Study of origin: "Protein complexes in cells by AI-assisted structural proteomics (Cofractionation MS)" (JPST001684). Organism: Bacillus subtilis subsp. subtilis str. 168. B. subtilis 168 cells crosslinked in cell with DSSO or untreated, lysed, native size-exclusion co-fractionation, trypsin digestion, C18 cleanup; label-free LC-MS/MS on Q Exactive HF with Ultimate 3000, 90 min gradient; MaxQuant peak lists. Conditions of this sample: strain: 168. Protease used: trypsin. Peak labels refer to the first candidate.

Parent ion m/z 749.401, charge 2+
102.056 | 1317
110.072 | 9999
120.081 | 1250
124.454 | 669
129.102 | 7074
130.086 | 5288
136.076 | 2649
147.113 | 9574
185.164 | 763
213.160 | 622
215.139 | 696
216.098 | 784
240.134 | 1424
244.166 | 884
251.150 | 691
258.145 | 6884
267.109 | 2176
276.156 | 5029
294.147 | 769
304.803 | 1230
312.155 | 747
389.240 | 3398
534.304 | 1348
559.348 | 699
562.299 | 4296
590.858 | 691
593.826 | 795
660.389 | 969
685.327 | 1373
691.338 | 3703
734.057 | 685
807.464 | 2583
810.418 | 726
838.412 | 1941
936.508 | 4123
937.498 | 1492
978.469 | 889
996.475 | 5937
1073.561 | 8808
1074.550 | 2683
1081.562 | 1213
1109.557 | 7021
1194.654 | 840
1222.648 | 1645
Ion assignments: y1 +K at 147.113 | y2 +E at 276.156 | y3 +L at 389.240 | y5 +GL at 559.348 | y6 +T at 660.389 | y7 +F at 807.464 | y8 +E at 936.508 | y9 +H at 1073.561 | y10++ +I at 593.826 | b3 +[Gln->pyro-Glu]-QSI at 312.155 | b5 +IH at 562.299 | b6 +E at 691.338 | b7 +F at 838.412 | b9 +TG at 996.475 | b10 +L at 1109.557 | b11 +L at 1222.648 | y1-H2O at 129.102 | y1-NH3 at 130.086 | y2-H2O at 258.145 | b3-H2O at 294.147 | b9-H2O at 978.469 | a5 at 534.304 | a7 at 810.418 | a10 at 1081.562 | a11 at 1194.654 | int. IH at 251.150 | int. HE at 267.109 | E immonium at 102.056 | H immonium at 110.072 | F immonium at 120.081
Peptide: [Gln->pyro-Glu]-QSIIHEFTGLLEK (prob. 0.99)
PTMs: cyclisation to pyroglutamate on the N-terminus | Theoretical neutral mass: 1496.7875 Da | Share of listed intensity explained: 86% | Bonds covered: 10 of 12 | Source protein: Coproheme decarboxylase (chdC, P39645) | Species: Bacillus subtilis | Residues whose order the peaks leave open: Q1-I3